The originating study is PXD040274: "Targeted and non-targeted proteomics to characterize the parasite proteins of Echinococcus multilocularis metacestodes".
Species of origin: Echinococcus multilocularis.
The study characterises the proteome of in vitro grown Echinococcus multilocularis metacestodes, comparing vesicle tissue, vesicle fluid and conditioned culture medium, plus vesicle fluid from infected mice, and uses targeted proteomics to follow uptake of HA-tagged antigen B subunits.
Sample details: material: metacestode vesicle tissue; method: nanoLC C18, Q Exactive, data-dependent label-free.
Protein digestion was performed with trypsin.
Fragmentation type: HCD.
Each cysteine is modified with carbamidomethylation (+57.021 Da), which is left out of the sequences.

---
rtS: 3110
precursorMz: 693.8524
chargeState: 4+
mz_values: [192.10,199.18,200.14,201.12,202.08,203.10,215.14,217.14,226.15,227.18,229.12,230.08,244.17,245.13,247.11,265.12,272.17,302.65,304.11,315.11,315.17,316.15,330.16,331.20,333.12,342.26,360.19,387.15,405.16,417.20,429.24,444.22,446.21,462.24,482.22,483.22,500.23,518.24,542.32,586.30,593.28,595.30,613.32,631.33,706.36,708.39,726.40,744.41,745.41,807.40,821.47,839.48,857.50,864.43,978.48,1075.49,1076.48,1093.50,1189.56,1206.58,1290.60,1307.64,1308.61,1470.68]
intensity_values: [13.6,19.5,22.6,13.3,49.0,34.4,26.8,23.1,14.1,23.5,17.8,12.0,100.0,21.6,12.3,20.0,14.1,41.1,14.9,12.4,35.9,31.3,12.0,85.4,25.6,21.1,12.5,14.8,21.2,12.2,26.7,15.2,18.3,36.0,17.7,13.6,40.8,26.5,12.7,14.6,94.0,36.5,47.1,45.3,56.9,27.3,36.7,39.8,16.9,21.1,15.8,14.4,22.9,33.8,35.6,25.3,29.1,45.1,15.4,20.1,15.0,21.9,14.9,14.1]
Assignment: TTSDLLLLMSNLYTLDNGTIMMSPK 0.99
Elemental formula: C120H202N28O40S3 | Theoretical neutral mass: 2771.3795 Da | Precursor error: +0.3 ppm | From protein: UTP--glucose-1-phosphate uridylyltransferase (EmuJ_000843500, A0A068Y7S5) | Taxon: Echinococcus multilocularis
Assignments:
- internal-LL-CO, 199.18
- internal-DL-CO, 201.12
- internal-SN, 202.08
- b2, 203.10
- internal-TL, 215.14
- internal-LM-CO, 217.14
- y2-H2O, 226.15
- internal-LL, 227.18
- internal-DL, 229.12
- internal-DN, 230.08
- y2, 244.17
- internal-LM, 245.13
- internal-YT-H2O, 247.11
- internal-YT, 265.12
- internal-TSD, 304.11
- internal-MSN-H2O, 315.11
- internal-SNL, 315.17
- internal-SDL, 316.15
- internal-TLD, 330.16
- y3, 331.20
- internal-MSN, 333.12
- b4-H2O, 387.15
- b4, 405.16
- internal-TSDL, 417.20
- internal-SDLL, 429.24
- y4-H2O, 444.22
- internal-LMSN, 446.21
- y4, 462.24
- b5-H2O, 500.23
- b5, 518.24
- y5, 593.28
- b6-H2O, 613.32
- b6, 631.33
- y6, 706.36
- b7-H2O, 726.40
- b7, 744.41
- y7, 807.40
- b8-H2O, 839.48
- b8, 857.50
- y8, 864.43
- y9, 978.48
- y10-H2O, 1075.49
- y10-NH3, 1076.48
- y10, 1093.50
- y11-NH3, 1189.56
- y11, 1206.58
- y12-NH3, 1290.60
- y12, 1307.64
- y13, 1470.68